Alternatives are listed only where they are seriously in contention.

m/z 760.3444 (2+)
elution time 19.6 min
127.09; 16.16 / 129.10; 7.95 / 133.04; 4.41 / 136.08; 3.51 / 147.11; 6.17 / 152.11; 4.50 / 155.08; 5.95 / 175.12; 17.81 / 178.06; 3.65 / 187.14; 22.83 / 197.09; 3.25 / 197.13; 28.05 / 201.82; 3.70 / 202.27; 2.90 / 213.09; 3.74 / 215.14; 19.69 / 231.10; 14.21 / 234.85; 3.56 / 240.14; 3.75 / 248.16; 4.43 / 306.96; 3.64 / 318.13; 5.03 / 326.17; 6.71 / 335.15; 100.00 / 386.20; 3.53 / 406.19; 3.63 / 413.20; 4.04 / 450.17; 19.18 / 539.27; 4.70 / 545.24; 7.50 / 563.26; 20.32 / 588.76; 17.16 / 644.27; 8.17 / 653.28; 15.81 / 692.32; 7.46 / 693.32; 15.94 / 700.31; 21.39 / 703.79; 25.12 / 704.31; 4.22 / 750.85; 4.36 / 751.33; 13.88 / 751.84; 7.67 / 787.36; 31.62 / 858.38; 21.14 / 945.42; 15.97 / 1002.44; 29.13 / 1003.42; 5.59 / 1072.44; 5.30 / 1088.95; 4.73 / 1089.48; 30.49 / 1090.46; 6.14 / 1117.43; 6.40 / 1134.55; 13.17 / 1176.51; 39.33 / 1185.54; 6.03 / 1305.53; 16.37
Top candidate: LTESSGSASHIDC(cam)R (confident, 99%)
Mods: carbamidomethylation on C13 | Formula: C59H98N20O25S | Theoretical neutral mass: 1518.6733 Da | Organism: Homo sapiens | Observed mass: 1518.674 Da | Peptide ends: one end was not made by the enzyme
Annotation: 175.12 -> y_1+, 335.15 -> y_2+, 450.17 -> y_3+, 563.26 -> y_4+, 700.31 -> y_5+, 787.36 -> y_6+, 858.38 -> y_7+, 945.42 -> y_8+, 1002.44 -> y_9+, 1089.48 -> y_10+, 545.24 -> y_10++, 1176.51 -> y_11+, 588.76 -> y_11++, 1305.53 -> y_12+, 653.28 -> y_12++, 703.79 -> y_13++, 215.14 -> b_2+, 1185.54 -> b_12+, 318.13 -> y_2-NH3+, 1072.44 -> y_10-NH3+, 644.27 -> y_12-H2O++, 197.13 -> b_2-H2O+, 326.17 -> b_3-H2O+, 413.20 -> b_4-H2O+, 187.14 -> a_2+, 751.33 -> precursor-H2O++, 213.09 -> int(TE-H2O), 231.10 -> int(TE), 133.04 -> immonium C(cam)

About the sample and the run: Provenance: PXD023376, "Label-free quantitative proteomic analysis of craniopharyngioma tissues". Biological source: Homo sapiens. Experimental condition: material: tumor tissue; clinical group: adamantinomatous craniopharyngioma. Peptides were generated by digestion with trypsin. The instrument in this experiment was Q Exactive Plus; ions were fragmented by HCD.